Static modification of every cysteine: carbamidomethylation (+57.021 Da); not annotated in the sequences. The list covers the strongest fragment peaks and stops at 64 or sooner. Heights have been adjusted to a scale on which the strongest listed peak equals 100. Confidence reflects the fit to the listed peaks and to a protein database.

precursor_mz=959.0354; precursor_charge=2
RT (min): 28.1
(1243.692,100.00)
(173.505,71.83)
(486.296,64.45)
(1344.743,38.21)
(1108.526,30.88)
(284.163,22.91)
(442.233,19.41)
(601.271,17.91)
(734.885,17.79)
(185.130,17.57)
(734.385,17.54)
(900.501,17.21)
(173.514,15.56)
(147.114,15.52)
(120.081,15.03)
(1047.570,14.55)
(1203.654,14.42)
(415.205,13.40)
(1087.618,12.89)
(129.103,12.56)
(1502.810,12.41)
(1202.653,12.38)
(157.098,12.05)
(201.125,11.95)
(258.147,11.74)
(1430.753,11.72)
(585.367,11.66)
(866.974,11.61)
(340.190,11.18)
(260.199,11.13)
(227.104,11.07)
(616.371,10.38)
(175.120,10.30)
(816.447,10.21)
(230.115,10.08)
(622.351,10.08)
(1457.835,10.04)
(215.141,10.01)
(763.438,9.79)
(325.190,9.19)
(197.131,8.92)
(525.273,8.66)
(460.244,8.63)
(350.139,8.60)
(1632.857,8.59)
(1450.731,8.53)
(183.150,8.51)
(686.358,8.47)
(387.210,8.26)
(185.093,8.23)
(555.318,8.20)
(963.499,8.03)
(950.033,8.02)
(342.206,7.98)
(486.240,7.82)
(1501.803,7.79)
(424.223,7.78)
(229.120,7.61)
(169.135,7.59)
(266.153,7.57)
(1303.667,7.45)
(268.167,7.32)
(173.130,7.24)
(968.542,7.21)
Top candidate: IATSSLTPVFHFLNLEK
Confidence: 99%
Chemical formula: C90H141N21O25
Share of listed intensity explained: 37%
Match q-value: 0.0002
Order not fixed by the main ion series: I1-A2, P8-V9, L13-E16
Fragment assignments: 120.081: F immonium, 129.103: y1-H2O, 147.114: y1, 185.130: b2, 258.147: y2-H2O, 268.167: b3-H2O, 442.233: b5-H2O, 460.244: b5, 555.318: b6-H2O, 616.371: y5, 622.351: y10^2, 763.438: y6, 816.447: y14^2, 866.974: y15^2, 900.501: y7, 950.033: precursor-H2O^2, 1047.570: y8, 1243.692: y10, 1344.743: y11, 1457.835: y12

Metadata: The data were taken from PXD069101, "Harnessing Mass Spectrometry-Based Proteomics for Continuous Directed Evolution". Sample source (organism): Saccharomyces cerevisiae. Experimental condition: method: nano C18 LC, Orbitrap Fusion DDA, label-free. For digestion, trypsin was used. Fragmentation used: HCD.